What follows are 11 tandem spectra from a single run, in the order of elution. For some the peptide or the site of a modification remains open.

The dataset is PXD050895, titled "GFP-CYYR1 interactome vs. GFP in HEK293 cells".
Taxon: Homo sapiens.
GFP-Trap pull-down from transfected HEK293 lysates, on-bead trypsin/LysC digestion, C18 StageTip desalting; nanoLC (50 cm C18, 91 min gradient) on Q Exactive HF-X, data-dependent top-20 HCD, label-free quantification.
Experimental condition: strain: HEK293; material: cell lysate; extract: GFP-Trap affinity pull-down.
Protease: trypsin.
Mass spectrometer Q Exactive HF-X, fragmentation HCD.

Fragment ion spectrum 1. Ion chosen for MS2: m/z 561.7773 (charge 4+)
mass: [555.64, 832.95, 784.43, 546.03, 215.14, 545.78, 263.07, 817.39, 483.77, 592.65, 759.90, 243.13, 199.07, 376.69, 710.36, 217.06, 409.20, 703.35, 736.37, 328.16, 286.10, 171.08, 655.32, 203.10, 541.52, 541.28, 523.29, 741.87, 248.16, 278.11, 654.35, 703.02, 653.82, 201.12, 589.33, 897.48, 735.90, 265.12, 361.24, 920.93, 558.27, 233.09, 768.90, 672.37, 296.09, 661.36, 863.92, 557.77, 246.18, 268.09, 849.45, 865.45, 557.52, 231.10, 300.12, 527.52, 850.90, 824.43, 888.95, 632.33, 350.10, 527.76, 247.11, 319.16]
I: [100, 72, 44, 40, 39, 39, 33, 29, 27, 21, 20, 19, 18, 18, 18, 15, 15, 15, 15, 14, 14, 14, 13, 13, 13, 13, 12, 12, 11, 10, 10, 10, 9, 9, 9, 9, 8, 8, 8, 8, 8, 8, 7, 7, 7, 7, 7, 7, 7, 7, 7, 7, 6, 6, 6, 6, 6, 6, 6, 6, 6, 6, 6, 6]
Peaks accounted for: y2 +VK = 246.18, y11++ = 735.90, y12++ +P = 784.43, y12+++ = 523.29, y13++ +P = 832.95, y13+++ = 555.64, y14++ +E = 897.48, y15+++ +T = 632.33, b2 +M[+15.9949]D = 263.07, b3 +S = 350.10, y13-NH3++ = 824.43, b2-CH4SO = 199.07, b3-CH4SO = 286.10, precursor-CH4SO++++ = 545.78, precursor-NH3++++ = 557.52, precursor-CH4SO++++ 13C = 546.03, precursor-NH3++++ 13C = 557.77
Peptide call: M[+15.9949]DSTEPPYSQKR[+28.0313]YEEIVK
P(correct): 20%
Alternatives: M[+15.9949]DSTEPPYSQK[+28.0313]RYEEIVK 15%
The peaks do not settle the modification site.

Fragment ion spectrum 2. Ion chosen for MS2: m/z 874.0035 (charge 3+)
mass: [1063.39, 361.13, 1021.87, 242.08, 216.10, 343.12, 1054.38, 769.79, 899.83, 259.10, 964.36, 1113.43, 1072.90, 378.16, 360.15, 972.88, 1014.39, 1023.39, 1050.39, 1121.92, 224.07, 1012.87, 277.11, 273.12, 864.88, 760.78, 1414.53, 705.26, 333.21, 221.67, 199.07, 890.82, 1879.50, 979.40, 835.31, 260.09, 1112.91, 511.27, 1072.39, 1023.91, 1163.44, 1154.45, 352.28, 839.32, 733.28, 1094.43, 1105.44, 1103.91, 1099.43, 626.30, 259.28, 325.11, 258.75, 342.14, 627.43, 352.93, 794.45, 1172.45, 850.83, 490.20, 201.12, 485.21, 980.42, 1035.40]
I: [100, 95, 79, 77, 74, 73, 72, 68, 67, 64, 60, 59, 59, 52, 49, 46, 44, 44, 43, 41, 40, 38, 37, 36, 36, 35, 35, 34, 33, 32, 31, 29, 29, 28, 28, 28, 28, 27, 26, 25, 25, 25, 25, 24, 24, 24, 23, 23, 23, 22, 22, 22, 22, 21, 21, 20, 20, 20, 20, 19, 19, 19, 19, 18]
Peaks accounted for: y3 +NGS = 277.11, y4 +T = 378.16, b8 = 979.40, b8++ = 490.20, b9 +D = 1094.43, b12++ +GEE = 705.26, b13++ +E = 769.79, b14++ +M = 835.31, b15++ +E = 899.83, b16++ +E = 964.36, b17++ +D = 1021.87, b18++ +T = 1072.39, b19++ +V = 1121.92, b20++ +T = 1172.45, y3-H2O = 259.10, y3-NH3 = 260.09, y4-H2O = 360.15, y4-NH3 = 361.13, b4-H3PO4 = 511.27, b13-H2O++ = 760.78, b15-H3PO4++ = 850.83, b15-H2O++ = 890.82, b17-H3PO4++ = 972.88, b17-H2O++ = 1012.87, b18-H3PO4++ = 1023.39, b18-H2O++ = 1063.39, b19-H2O++ = 1112.91, b20-H2O++ = 1163.44, int(TV) = 201.12, int(TN) = 216.10, int(TNG) = 273.12
Peptide call: ERRS[+79.9663]GPTDDGEEEMEEDTVTNGS
P(correct): 80%
Alternatives: ERRSGPT[+79.9663]DDGEEEMEEDTVTNGS 10%
The peaks do not settle the modification site.

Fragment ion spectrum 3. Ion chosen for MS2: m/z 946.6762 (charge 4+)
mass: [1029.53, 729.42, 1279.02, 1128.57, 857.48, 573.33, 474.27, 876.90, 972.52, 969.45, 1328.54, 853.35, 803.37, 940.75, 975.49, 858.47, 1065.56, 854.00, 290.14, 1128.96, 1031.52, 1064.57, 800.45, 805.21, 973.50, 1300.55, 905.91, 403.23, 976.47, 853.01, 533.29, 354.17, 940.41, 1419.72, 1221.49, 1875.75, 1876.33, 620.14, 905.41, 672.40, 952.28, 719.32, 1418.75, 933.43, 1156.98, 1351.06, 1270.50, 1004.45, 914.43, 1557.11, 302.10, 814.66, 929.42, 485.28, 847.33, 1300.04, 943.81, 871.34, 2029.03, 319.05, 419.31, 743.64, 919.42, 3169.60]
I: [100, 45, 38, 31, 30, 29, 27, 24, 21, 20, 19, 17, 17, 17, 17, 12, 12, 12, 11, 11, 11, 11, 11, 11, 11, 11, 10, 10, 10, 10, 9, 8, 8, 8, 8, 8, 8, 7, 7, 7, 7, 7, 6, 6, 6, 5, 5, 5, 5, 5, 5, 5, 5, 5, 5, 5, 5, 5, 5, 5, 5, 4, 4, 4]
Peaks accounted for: y2 +DR = 290.14, y3 +L = 403.23, y4 +A = 474.27, y5 +V = 573.33, y6 +V = 672.40, y7 +G = 729.42, y8 +A = 800.45, y9 +G = 857.48, y10 +D = 972.52, y11 +G = 1029.53, y12 +V = 1128.57, y27++ = 1300.04, b22++ = 1156.98, b23++ +E = 1221.49, b23+++ = 814.66, b24++ +D = 1279.02, b24+++ = 853.01, b25++ +V = 1328.54, b24-NH3++ = 1270.50, int(GED) = 302.10, y27++ 13C = 1300.55
Peptide call: KLVHDM[+15.9949]NHPPSGE[-18.0106]YFGQCGGCGEDVVGDGAGVVALDR
P(correct): 10%
Alternatives: KLVHDM[+15.9949]NHPPS[-18.0106]GEYFGQCGGCGEDVVGDGAGVVALDR 10%; KLVHD[-18.0106]M[+15.9949]NHPPSGEYFGQCGGCGEDVVGDGAGVVALDR 10%
The peaks do not settle the modification site.

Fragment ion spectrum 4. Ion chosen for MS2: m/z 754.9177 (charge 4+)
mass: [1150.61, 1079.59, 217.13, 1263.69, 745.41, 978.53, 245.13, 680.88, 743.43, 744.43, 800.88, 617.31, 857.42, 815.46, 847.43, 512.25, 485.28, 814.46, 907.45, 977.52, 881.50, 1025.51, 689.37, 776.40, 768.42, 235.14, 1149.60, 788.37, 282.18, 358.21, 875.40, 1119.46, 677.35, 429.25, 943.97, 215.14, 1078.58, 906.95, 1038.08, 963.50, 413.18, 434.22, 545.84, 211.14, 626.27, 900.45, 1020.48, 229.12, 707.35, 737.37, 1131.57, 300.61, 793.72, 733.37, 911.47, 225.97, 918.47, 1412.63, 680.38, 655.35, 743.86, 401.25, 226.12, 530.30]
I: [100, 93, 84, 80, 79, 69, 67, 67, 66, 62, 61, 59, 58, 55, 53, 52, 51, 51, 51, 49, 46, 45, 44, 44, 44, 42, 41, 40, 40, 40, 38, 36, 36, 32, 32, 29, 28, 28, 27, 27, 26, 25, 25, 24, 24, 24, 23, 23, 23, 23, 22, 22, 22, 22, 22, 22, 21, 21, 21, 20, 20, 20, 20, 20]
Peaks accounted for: y12++ = 743.86, y13++ +N = 800.88, y14++ +L = 857.42, y15++ +V = 906.95, y16++ +L = 963.50, b10++ = 545.84, y15++ 13C = 907.45
Peptide call: KISAIHILDVLVLNGTDVREQHFNQR selected as M+1
P(correct): 60%
Alternatives: none

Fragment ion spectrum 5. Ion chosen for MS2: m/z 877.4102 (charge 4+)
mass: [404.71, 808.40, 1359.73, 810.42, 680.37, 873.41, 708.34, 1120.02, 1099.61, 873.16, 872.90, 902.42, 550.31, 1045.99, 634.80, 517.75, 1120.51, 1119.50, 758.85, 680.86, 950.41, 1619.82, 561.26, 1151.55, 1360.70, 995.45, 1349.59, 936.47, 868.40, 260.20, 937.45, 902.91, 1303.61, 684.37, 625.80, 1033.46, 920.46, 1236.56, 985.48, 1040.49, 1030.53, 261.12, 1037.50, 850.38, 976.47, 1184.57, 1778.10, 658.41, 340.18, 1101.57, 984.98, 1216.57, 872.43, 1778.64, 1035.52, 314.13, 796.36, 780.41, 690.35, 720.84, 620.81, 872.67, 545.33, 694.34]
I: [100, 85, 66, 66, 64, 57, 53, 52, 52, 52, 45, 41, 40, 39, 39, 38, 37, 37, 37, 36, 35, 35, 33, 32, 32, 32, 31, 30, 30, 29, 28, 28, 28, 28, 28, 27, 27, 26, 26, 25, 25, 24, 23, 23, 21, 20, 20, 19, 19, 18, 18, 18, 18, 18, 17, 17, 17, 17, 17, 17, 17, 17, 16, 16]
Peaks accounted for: y2 +IK = 260.20, y5 +GEV = 545.33, y6 +L = 658.41, y10 = 1030.53, y11 +A = 1101.57, y12 +D = 1216.57, y13 +S = 1303.61, y14++ +H = 720.84, y17++ +FTD = 902.42, y18++ +W = 995.45, y19++ +T = 1045.99, y20++ +F = 1119.50, y22++ +SF = 1236.56, y24++ +PE = 1349.59, b4 = 550.31, b5++ +E = 340.18, b6 +E = 808.40, b6++ = 404.71, b8++ +PE = 517.75, b9++ +S = 561.26, b10++ +F = 634.80, b11++ +F = 708.34, b12++ +T = 758.85, b16++ = 1033.46, b29+++ = 1120.51, b10-H2O++ = 625.80, a6 = 780.41, precursor-H2O++++ = 872.67, precursor-NH3++++ = 872.90, int(PES) = 314.13, precursor-NH3++++ 13C = 873.16, precursor-NH3++++ 13C2 = 873.41
Peptide call: KRQHEEPESFFTWFTDHSDAGADELGEVIK selected as M+1
P(correct): 99%
Alternatives: none

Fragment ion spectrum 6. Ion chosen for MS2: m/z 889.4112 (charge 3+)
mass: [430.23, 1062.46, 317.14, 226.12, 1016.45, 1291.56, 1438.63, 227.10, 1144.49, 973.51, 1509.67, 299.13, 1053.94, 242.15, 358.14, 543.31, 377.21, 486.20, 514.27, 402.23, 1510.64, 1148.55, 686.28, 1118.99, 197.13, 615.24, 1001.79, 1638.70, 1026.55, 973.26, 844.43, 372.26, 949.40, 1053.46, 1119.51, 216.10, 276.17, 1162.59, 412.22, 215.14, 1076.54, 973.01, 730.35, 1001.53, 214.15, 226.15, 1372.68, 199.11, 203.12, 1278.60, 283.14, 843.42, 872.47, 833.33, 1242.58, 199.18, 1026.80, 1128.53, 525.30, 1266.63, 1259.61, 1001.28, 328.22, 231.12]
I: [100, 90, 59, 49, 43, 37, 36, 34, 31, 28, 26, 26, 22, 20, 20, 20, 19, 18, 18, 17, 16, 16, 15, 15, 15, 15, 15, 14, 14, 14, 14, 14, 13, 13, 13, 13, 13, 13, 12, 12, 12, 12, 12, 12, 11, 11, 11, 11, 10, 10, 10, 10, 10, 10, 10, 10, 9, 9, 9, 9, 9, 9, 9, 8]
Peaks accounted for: y2 +TR = 276.17, y3 +T = 377.21, y4 +H = 514.27, y16++ = 949.40, y18++ +PE = 1062.46, y19++ +I = 1118.99, b3 +TSQ = 317.14, b4 +L = 430.23, b5 +I = 543.31, y18-H2O++ = 1053.46, y18-NH3++ = 1053.94, b3-H2O = 299.13, b4-H2O = 412.22, b5-H2O = 525.30, a4 = 402.23
Peptide call: TSQLIPEM[+15.9949]QE[-18.0106]AFFQCQVCAHTTR
P(correct): 30%
Alternatives: none

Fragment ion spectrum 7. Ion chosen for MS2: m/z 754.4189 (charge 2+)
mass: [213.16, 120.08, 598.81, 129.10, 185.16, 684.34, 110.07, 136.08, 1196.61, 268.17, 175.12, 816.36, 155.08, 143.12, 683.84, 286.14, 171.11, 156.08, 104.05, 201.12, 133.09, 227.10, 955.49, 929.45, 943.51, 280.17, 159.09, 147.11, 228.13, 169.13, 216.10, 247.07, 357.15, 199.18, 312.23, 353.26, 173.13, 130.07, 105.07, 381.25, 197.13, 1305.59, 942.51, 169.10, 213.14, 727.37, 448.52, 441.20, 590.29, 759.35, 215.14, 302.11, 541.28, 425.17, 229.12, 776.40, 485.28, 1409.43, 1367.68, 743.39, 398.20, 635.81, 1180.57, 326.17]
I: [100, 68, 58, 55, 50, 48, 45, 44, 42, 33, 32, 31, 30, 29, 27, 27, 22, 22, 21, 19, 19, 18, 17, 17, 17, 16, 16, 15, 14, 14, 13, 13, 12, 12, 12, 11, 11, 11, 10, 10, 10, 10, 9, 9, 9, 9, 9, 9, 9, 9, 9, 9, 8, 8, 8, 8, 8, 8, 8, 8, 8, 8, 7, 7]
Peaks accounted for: y1 +H = 156.08, y3 +SN = 357.15, y5 +AL = 541.28, y7 +SM = 759.35, y8 +G = 816.36, y9 +L = 929.45, y12 +PGL = 1196.61, y12++ = 598.81, b2 +LV = 213.16, b3 +V = 312.23, y12-NH3++ = 590.29, a2 = 185.16, int(PGL) = 268.17, int(PGLL) = 381.25, M immonium = 104.05, H immonium = 110.07
Peptide call: LVVPGLLGSMALSNH
P(correct): 99%
Alternatives: none

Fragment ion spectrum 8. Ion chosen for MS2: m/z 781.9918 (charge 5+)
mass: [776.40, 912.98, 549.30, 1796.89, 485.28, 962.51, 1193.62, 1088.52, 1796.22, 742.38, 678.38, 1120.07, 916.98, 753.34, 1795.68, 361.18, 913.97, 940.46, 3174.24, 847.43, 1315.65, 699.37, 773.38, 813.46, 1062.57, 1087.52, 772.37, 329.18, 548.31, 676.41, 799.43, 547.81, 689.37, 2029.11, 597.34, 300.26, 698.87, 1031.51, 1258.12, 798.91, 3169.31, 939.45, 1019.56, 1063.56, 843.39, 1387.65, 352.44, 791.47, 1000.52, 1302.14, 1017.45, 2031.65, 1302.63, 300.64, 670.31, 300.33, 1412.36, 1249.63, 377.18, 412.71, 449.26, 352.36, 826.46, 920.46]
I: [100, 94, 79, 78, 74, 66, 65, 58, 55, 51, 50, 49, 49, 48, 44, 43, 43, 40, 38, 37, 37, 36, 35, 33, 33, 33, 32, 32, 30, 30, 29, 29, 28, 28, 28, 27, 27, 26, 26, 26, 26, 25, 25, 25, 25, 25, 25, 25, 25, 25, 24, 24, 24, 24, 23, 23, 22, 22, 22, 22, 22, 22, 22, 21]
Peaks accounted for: y5 = 676.41, y6 +H = 813.46, y10++ = 698.87, y11++ +S = 742.38, y12++ +I = 798.91, y14++ +DL = 912.98, y15++ +V = 962.51, y17++ +SL = 1062.57, y18++ +D = 1120.07, y19++ +F = 1193.62, y20++ +E = 1258.12, b6 = 670.31, b9 +TVM[+15.9949] = 1017.45, y20-NH3++ = 1249.63, b7-H2O = 753.34, int(QTV) = 329.18, y10++ 13C = 699.37
Peptide call: VQQEGQTVM[+15.9949]LGNSEFDSLVDLISYYEKHPLYRK selected as M+3
P(correct): 80%
Alternatives: VQQEGQTVM[+15.9949]LGN[+0.9840]SEFDSLVDLISYYEKHPLYRK selected as M+2 5%
The extra dalton could be deamidation or an isotope peak.

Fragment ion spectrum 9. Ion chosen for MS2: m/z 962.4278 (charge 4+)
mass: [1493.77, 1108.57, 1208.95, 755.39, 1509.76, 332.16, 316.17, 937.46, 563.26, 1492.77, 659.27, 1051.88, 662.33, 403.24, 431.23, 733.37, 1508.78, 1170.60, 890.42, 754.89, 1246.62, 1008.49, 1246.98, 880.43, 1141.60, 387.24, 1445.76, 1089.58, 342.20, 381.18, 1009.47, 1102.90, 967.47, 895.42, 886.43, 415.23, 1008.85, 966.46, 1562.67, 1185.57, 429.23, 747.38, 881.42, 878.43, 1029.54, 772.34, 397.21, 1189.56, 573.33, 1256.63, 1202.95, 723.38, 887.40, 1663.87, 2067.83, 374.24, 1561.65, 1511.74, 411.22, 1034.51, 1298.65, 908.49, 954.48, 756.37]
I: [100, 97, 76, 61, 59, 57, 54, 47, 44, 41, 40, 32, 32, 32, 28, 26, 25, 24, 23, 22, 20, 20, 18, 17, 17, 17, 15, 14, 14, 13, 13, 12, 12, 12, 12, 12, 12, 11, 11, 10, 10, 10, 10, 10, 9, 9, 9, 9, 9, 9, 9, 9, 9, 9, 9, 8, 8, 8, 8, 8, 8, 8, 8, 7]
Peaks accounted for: y5 = 563.26, y6 +V = 662.33, y7 +A = 733.37, y8 +F = 880.43, y9 +G = 937.46, y10 +A = 1008.49, y17++ = 890.42, y17-H2O++ = 881.42, b17-NH3 = 1562.67
Peptide call: ACGKAGCALLGGETAEM[+15.9949]PD[-18.0106]MYPPGEYDLAGFAVGAMER
P(correct): 10%
Alternatives: ACGKAGCALLGGET[-18.0106]AEM[+15.9949]PDMYPPGEYDLAGFAVGAMER 5%; ACGKAGCALLGGE[-18.0106]TAEM[+15.9949]PDMYPPGEYDLAGFAVGAMER 5%; ACGKAGCALLGGETAE[-18.0106]M[+15.9949]PDMYPPGEYDLAGFAVGAMER 5%
The peaks do not settle the modification site.

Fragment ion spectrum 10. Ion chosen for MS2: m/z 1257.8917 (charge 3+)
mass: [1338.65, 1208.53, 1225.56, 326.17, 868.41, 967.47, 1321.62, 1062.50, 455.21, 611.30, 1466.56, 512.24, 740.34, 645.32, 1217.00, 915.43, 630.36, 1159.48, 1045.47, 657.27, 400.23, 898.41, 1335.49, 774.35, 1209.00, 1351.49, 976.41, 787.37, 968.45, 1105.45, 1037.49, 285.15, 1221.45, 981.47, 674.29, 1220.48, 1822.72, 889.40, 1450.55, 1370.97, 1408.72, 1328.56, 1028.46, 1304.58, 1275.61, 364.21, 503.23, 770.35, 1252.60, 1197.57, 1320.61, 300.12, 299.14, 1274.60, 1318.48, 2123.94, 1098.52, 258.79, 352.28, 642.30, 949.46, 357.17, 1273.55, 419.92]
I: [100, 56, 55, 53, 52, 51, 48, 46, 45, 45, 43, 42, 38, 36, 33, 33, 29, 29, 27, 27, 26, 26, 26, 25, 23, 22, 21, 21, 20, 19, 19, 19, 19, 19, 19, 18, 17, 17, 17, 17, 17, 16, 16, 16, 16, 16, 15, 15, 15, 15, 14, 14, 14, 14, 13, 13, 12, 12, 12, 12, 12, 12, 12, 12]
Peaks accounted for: y6 = 645.32, y7 +E = 774.35, y8 +D = 889.40, y9 +S = 976.41, y10 +E = 1105.45, y11 +D = 1220.48, y12 +D = 1335.49, y13 +M = 1466.56, y16 +EQV = 1822.72, y22++ = 1217.00, y23++ +I = 1273.55, b3 +NGI = 285.15, b6 +QNM[+15.9949] = 674.29, b7 +L = 787.37, b8 +Q = 915.43, b9 +F = 1062.50, b10 +Y = 1225.56, b11 +I = 1338.65, y3-H2O = 299.14, y3-NH3 = 300.12, y12-NH3 = 1318.48, y21-H2O++ = 1159.48, b6-NH3 = 657.27, b7-NH3 = 770.35, b8-NH3 = 898.41, b9-NH3 = 1045.47, b10-NH3 = 1208.53, b11-H2O = 1320.61, b11-NH3 = 1321.62, a10 = 1197.57, int(PEV) = 326.17, int(VEQ) = 357.17, int(PEVE) = 455.21, int(IQNM[+15.9949]) = 503.23, int(PEVEGV) = 611.30
Peptide call: NGIQNM[+15.9949]LQFYIPEVEGVEQVMDDESDEKEANSP selected as M+1
P(correct): 90%
Alternatives: none

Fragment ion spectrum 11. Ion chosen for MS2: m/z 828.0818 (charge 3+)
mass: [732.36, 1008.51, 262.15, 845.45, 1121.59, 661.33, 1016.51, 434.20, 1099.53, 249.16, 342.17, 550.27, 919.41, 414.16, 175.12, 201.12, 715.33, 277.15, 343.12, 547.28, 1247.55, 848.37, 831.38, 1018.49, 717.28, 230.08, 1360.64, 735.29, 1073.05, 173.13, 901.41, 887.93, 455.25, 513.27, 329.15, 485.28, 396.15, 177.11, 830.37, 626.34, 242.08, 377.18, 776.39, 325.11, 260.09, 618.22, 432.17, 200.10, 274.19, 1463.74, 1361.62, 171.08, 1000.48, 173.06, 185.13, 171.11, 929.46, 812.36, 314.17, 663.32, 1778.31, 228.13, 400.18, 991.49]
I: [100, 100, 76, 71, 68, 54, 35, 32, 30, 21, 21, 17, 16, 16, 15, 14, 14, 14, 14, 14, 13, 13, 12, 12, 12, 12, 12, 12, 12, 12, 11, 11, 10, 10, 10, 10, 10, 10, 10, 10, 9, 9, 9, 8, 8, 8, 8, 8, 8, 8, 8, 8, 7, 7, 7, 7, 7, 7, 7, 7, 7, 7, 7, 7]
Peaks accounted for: y1 +R = 175.12, y2 +S = 262.15, y3 +D = 377.18, y4 +G = 434.20, y5 +L = 547.28, y6 +N = 661.33, y7 +A = 732.36, y8 +I = 845.45, y9 +Y = 1008.51, y10 +L = 1121.59, y13 +DNI = 1463.74, b2 +DG = 173.06, b3 +S = 260.09, b5 +TA = 432.17, b8 +TCV = 735.29, b9 +L = 848.37, b10 +A = 919.41, b11 +V = 1018.49, b13 +DN = 1247.55, b14 +I = 1360.64, y7-NH3 = 715.33, y9-NH3 = 991.49, b3-H2O = 242.08, b4-H2O = 343.12, b5-H2O = 414.16, b7-H2O = 618.22, b8-H2O = 717.28, b9-H2O = 830.37, b10-H2O = 901.41, b11-H2O = 1000.48, int(AV) = 171.11, int(LA) = 185.13, int(NI) = 228.13, int(DN) = 230.08, int(LY-CO) = 249.16, int(LY) = 277.15, int(VDN) = 329.15, int(AVDN) = 400.18, b9-H2O 13C = 831.38
Peptide call: DGSTATCVLAVDNILYIANLGDSR selected as M+1
P(correct): 99%
Alternatives: none